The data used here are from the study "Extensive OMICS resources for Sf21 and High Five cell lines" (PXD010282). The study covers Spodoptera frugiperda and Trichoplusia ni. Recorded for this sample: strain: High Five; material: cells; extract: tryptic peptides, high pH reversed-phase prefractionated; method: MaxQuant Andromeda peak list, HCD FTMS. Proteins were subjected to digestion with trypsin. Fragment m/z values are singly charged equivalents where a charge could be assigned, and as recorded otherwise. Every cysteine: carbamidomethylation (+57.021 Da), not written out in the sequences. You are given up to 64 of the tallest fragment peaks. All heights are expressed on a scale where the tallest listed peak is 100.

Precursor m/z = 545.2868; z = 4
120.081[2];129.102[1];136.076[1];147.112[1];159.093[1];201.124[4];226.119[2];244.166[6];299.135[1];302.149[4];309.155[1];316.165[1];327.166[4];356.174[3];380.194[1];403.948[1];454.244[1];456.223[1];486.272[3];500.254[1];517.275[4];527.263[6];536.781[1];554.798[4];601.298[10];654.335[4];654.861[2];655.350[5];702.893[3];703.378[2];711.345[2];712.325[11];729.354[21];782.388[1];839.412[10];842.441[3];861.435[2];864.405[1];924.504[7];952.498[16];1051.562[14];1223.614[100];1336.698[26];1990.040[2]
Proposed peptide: RTTSAHQGIVGDLLQDNQPK (near certain)
PTMs: none
Elemental formula: C91H152N30O32
Theoretical neutral mass: 2177.1189 Da
Precursor mass error: -0.4 ppm
Share of listed intensity explained: 86%
Backbone bonds with an ion: 14 of 19
Organism: Trichoplusia ni
Residues whose order the peaks leave open: R1-A5, N17-Q18
Assignments: 147.11 = y1, 244.17 = y2, 486.27 = y4, 601.30 = y5, 729.35 = y6, 842.44 = y7, 517.28 = b5, 654.34 = b6, 782.39 = b7, 839.41 = b8, 952.50 = b9, 1051.56 = b10, 554.80 = b11^2, 1223.61 = b12, 1336.70 = b13, 129.10 = y1-18, 711.35 = y6-18, 712.33 = y6-17, 356.17 = y6-18^2, 527.26 = y9-17^2, 500.25 = b5-17, 924.50 = a9, 226.12 = internal QP